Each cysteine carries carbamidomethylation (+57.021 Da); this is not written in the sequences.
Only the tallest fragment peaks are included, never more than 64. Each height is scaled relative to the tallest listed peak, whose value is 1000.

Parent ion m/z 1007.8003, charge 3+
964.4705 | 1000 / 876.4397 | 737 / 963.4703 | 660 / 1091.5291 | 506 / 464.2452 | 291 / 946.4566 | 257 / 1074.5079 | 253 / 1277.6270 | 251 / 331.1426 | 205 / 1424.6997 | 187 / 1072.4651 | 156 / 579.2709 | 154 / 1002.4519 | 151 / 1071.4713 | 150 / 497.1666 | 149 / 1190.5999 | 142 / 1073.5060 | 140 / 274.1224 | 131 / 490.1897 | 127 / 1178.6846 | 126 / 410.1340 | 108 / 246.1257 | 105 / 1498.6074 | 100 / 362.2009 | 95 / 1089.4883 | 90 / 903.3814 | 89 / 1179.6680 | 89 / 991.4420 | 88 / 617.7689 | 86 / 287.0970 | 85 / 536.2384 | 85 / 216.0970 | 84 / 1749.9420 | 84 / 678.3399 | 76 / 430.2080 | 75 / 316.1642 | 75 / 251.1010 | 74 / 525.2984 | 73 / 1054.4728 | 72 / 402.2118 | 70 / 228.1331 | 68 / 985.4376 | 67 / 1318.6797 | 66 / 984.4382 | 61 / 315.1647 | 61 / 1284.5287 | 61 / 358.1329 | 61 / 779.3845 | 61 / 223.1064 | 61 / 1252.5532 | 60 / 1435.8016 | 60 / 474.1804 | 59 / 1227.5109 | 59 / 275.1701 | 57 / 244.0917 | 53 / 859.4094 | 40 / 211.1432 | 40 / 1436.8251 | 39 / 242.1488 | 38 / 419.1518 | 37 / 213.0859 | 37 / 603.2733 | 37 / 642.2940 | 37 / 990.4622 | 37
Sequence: CLGVTENEVSYMDVFSVQSPTVDSTTR
Est. probability: 0.99
PTMs: only the fixed ones | Bonds covered: 18 of 26 | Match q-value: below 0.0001 | Protein: Iron starvation induced protein (ISIP1, B7GA90) | Position in protein: 142-168 | Order not fixed by the main ion series: C1-L2, T5-E8, M12-D13, S24-R27
Matched peaks:
216.0970 internal QS
223.1064 internal SY-CO
228.1331 internal VQ
244.0917 internal EN
246.1257 a2
251.1010 internal SY
274.1224 b2
315.1647 internal SVQ
331.1426 b3
410.1340 internal YMD
430.2080 b4
464.2452 y4
474.1804 internal TENE
497.1666 internal SYMD
579.2709 y5
642.2940 b6-H2O
678.3399 y6
779.3845 y7
859.4094 y8-NH3
876.4397 y8
903.3814 b8
963.4703 y9
984.4382 b9-H2O
985.4376 b9-NH3
1002.4519 b9
1071.4713 b10-H2O
1072.4651 b10-NH3
1073.5060 y10-H2O
1074.5079 y10-NH3
1089.4883 b10
1091.5291 y10
1190.5999 y11
1252.5532 b11
1277.6270 y12
1424.6997 y13
1498.6074 b13

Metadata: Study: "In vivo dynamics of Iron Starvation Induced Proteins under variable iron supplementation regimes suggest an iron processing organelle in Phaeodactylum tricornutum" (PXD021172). Biological source: Phaeodactylum tricornutum. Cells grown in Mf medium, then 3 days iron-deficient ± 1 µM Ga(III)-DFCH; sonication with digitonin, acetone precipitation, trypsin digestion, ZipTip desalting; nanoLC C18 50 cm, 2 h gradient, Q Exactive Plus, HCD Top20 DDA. Experimental condition: material: cells. Cleavage enzyme: trypsin. Analysis was carried out on Q Exactive Plus.